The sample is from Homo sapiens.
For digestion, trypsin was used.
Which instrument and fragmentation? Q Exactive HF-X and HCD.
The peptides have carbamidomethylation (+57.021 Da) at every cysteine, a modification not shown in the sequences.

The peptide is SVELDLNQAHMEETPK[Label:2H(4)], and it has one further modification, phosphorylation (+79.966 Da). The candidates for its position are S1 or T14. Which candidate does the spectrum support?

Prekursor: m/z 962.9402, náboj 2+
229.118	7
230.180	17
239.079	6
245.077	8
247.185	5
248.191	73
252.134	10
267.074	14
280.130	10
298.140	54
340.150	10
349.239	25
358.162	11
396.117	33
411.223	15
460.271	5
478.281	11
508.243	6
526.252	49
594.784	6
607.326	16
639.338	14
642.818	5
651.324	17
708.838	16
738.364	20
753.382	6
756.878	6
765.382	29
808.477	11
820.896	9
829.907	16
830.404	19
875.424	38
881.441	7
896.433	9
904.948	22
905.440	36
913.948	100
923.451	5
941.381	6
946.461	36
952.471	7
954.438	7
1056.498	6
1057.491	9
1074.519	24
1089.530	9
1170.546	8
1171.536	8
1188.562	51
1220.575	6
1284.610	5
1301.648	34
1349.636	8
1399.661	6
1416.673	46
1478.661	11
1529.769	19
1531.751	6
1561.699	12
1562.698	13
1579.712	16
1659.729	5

The ion evidence from y7 at 875.424, y10 at 1188.562 and y12 at 1416.673 matches a modified S1 and not a modification on T14. site: S1 | peptide: S[Phospho]VELDLNQAHMEETPK[Label:2H(4)].

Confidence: very high, 99%
Labelled peaks:
ion	m/z
int VE	229.118
y2-H2O	230.180
a2	239.079
y2	248.191
b2	267.074
b3-H3PO4	298.140
int ELD-H2O	340.150
y3	349.239
int ELD	358.162
b3	396.117
b4-H3PO4	411.223
y4-H2O	460.271
y4	478.281
b5-H3PO4	526.252
y10++	594.784
y5	607.326
b6-H3PO4	639.338
y11-NH3++	642.818
y11++	651.324
y12++	708.838
y6	738.364
b7-H3PO4	753.382
y13++	765.382
y14-H2O++	820.896
y14++	829.907
y14++ 13C	830.404
y7	875.424
b8-H3PO4	881.441
parent-H3PO4++	913.948
y8	946.461
b9-H3PO4	952.471
y9-NH3	1057.491
y9	1074.519
b10-H3PO4	1089.530
y10-H2O	1170.546
y10-NH3	1171.536
y10	1188.562
b11-H3PO4	1220.575
y11-NH3	1284.610
y11	1301.648
y12	1416.673
b13-H3PO4	1478.661
y13	1529.769
b14-H3PO4	1579.712